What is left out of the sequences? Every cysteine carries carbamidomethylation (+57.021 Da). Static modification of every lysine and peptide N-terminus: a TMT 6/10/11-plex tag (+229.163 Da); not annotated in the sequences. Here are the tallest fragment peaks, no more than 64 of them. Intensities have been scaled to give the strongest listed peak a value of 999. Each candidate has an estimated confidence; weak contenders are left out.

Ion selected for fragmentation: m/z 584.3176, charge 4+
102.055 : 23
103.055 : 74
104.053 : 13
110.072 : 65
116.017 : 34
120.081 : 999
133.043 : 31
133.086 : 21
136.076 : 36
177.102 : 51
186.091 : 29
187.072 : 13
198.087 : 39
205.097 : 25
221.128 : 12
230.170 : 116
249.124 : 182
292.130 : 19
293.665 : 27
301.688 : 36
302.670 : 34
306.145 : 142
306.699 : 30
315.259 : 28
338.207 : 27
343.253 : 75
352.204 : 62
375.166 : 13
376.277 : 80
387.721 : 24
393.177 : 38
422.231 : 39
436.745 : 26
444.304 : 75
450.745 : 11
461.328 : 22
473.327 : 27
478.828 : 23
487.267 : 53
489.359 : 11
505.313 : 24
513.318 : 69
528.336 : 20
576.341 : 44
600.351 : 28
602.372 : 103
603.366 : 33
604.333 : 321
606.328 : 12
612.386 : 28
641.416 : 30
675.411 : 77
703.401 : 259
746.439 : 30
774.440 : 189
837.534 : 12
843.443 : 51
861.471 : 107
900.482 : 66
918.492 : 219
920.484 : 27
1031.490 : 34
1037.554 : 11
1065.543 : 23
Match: EQLQDMGLVDLFNPEK
Posterior probability: 0.90
Elemental formula: C98[13C]8H170N22[15N]2O32S | Error: +3.0 ppm | Cleavages seen: 7 of 15 | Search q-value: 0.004 | Precursor neutral mass: 2333.241 Da
Peaks accounted for:
376.277	y1
505.313	y2
602.372	y3
301.688	y3++
487.267	b2
600.351	b3
843.443	b5
1031.490	b7
102.055	Imm-E
104.053	Imm-M
120.081	Imm-F
230.170	cleaved tag

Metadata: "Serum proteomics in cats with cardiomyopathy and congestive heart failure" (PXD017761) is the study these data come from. This one is from Felis catus. The study looks for serum protein biomarkers of feline primary cardiomyopathy with congestive heart failure. Serum from cats with cardiomyopathy and congestive heart failure, cats with asymptomatic cardiomyopathy and healthy cats was compared by TMT-based quantitative proteomics. Each run is a TMT sixplex pool of five samples plus a pooled internal standard. The enzyme used for digestion was trypsin. Acquisition was done on Q Exactive.